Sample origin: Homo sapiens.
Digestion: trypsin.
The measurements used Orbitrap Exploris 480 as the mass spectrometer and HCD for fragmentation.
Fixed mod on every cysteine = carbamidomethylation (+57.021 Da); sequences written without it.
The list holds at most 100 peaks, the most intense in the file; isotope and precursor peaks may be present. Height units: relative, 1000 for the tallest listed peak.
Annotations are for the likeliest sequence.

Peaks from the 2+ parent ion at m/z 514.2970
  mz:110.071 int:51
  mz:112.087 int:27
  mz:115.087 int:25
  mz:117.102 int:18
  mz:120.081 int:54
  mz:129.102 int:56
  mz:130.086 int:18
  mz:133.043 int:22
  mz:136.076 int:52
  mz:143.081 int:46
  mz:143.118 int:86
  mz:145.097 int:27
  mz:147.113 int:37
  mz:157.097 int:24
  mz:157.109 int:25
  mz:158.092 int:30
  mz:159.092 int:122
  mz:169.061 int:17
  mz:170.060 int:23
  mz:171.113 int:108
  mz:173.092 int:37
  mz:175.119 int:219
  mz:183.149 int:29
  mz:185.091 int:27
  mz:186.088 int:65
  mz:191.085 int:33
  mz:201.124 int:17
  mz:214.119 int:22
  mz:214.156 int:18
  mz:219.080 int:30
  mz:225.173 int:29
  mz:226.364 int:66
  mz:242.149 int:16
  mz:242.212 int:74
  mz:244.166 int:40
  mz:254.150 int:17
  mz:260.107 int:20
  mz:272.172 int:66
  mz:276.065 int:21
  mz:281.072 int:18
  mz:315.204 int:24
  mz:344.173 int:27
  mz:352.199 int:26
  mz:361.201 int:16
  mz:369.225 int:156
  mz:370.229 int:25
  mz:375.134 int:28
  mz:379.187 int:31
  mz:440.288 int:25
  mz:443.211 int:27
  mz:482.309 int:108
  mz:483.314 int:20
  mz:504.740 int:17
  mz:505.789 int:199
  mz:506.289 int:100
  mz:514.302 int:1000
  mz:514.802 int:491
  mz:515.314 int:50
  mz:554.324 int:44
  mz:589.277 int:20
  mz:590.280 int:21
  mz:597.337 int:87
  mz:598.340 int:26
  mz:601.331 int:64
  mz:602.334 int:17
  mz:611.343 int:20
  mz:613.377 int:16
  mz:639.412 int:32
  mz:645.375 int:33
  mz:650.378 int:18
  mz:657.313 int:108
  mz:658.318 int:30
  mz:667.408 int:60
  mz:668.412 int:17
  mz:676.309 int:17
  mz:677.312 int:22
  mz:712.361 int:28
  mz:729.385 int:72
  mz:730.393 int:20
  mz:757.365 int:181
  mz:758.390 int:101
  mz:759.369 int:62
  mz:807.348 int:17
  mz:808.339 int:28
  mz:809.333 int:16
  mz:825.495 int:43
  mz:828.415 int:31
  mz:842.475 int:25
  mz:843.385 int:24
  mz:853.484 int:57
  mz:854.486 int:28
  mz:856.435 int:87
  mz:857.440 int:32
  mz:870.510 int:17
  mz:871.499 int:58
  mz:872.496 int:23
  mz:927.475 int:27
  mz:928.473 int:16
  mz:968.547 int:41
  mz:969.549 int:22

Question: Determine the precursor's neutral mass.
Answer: The value is 1026.579 Da, the product of (m/z − 1.00728) and 2.

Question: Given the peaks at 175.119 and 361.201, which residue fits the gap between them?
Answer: The step is 186.082; tryptophan (W) has residue mass 186.079 and matches it.

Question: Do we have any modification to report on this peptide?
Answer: No.

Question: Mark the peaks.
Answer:
  175.119 y1 +R
  361.201 y2 +W
  611.343 y4 +HL
  871.499 y6 +IF
  554.324 b4
  667.408 b5 +L
  853.484 b6 +W
  157.109 y1-H2O
  158.092 y1-NH3
  344.173 y2-NH3
  650.378 b5-NH3
  639.412 a5
  825.495 a6
  505.789 parent-NH3++
  514.302 parent++
  110.071 immonium H
  112.087 immonium R-NH3
  120.081 immonium F
  159.092 immonium W
  506.289 parent-NH3++ isotope
  514.802 parent++ isotope
  668.412 b5 isotope
  854.486 b6 isotope
  872.496 y6 isotope

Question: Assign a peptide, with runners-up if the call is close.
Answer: RIFHLWR
Confidence: 90%

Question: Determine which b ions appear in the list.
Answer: b4, b5 and b6.

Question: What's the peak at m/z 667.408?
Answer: The signal at m/z 667.408 corresponds to b5, namely the first 5 residues (RIFHL), charge 1+.